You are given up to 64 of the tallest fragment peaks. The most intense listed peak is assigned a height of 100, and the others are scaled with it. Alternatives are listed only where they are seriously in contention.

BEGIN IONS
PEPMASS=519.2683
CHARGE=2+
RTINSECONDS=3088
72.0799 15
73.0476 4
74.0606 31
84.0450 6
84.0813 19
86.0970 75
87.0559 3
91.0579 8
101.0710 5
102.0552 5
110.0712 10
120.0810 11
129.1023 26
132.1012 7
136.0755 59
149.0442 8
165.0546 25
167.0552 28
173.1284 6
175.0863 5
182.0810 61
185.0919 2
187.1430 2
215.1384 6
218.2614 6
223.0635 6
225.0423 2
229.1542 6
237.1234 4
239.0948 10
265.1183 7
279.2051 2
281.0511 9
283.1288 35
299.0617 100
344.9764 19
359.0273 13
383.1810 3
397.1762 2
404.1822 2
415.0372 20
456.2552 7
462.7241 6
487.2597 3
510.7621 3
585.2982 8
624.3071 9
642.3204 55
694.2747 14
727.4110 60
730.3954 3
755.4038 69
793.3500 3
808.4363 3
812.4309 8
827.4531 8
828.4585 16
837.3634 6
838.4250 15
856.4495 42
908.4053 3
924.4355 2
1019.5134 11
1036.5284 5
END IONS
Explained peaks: 182.08 -> y1 +Y; 283.13 -> y2 +T; 456.26 -> b4; 585.30 -> b5 +E; 642.32 -> b6 +G; 755.40 -> b7 +L; 856.45 -> b8 +T; 265.12 -> y2-H2O; 624.31 -> b6-H2O; 727.41 -> a7; 828.46 -> a8; 187.14 -> internal LT-CO; 215.14 -> internal LT; 72.08 -> Imm-V; 74.06 -> Imm-T; 84.05 -> Imm-E-H2O; 86.10 -> Imm-L/I; 102.06 -> Imm-E; 136.08 -> Imm-Y
Top candidate: RAVEEGLTY [0.99]
Mods: none | Calculated mass: 1036.5189 Da | Bonds covered: 5 of 8 | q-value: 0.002 | Neutral mass: 1036.522 Da | Order not fixed by the main ion series: R1-E4

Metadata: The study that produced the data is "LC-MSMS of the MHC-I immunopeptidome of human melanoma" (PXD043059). organism=Homo sapiens. Experimental condition: extract: MHC class I immunoprecipitated peptides. No protease digestion was performed before the peptides were measured. MS/MS acquired on orbitrap.